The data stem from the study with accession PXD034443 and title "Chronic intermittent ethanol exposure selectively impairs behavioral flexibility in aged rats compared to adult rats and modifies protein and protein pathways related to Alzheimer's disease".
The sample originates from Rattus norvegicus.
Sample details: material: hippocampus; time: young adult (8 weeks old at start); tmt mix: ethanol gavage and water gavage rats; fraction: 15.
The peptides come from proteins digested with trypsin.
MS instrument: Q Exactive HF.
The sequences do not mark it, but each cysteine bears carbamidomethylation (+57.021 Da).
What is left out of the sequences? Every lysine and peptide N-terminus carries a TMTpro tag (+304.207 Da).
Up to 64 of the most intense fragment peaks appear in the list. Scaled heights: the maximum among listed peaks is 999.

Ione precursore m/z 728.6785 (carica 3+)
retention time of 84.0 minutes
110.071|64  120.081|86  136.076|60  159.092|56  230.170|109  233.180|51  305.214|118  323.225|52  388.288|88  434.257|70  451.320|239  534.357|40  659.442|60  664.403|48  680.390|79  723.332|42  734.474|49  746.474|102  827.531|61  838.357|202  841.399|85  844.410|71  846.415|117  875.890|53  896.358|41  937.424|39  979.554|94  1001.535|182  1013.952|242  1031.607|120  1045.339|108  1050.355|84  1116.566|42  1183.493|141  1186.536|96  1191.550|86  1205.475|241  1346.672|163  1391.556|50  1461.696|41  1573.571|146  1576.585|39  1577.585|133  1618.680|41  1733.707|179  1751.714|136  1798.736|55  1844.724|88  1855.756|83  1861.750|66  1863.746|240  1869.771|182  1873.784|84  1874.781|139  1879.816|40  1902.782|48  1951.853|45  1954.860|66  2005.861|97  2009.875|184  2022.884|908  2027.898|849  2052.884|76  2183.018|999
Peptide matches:
1. ECEDVMDWINDK, carrying a sodium ion in place of a proton (+21.982 Da) at an undetermined site, 90%
Observed mass: 2183.014 Da
Peaks accounted for: immonium W (159.092), cleaved tag (305.214), b1+ (434.257), y1+ (451.320), y3+ (680.390), b3+ (723.332), b4+ (838.357), y11++ (875.890), b5+ (937.424), y5+ (979.554), y6+ (1116.566), b7+ (1205.475), y8+ (1346.672), b8+ (1391.556), y9+ (1461.696), b10+ (1618.680), b11+ (1733.707)